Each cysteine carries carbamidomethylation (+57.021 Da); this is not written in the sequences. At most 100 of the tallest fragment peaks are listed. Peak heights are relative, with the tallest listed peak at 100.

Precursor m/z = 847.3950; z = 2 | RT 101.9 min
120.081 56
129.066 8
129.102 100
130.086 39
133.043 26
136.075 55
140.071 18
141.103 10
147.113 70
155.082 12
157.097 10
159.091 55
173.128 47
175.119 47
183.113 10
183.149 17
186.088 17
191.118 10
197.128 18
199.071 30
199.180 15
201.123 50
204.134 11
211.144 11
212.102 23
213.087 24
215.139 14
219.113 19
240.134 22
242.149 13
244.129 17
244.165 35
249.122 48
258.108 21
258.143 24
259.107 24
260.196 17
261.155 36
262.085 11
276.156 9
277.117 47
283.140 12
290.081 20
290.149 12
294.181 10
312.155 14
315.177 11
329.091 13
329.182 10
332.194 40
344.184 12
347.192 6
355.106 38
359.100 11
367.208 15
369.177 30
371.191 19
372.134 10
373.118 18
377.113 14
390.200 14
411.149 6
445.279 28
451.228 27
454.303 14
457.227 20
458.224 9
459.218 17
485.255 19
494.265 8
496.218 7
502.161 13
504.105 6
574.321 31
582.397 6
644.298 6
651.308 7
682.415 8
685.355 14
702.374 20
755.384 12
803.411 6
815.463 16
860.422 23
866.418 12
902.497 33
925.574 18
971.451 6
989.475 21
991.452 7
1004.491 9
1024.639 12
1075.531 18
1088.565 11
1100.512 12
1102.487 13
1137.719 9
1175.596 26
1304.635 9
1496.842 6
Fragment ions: y1 +K at 147.113 | y2 +N at 261.155 | y3 +A at 332.194 | y4 +L at 445.279 | y5 +E at 574.321 | y6 +Q at 702.374 | y7 +L at 815.463 | y8 +S at 902.497 | y9 +W at 1088.565 | y10 +S at 1175.596 | y11 +E at 1304.635 | y1-H2O at 129.102 | y1-NH3 at 130.086 | y2-NH3 at 244.129 | y6-NH3 at 685.355 | b2-H2O at 212.102 | b2-NH3 at 213.087 | b3-H2O at 372.134 | b3-NH3 at 373.118 | b4-NH3 at 502.161 | int(SLQ) at 329.182 | int(CES-H2O) at 359.100 | int(LQE) at 371.191 | int(CES) at 377.113 | int(SLQE) at 458.224 | immonium C(cam) at 133.043 | immonium W at 159.091
Peptide call: QTCESWSLQELANK, 0.99
Modified residues: only the fixed ones | Formula: C71H112N20O26S | Mass error: -1.4 ppm | Matched intensity: 36% | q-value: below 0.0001 | Order not fixed by the main ion series: Q1-C3

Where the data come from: Sample: Schistosoma mansoni. Sample details: material: male head; time: adult, 45 days after mouse infection; sex: male. The digesting enzyme was trypsin.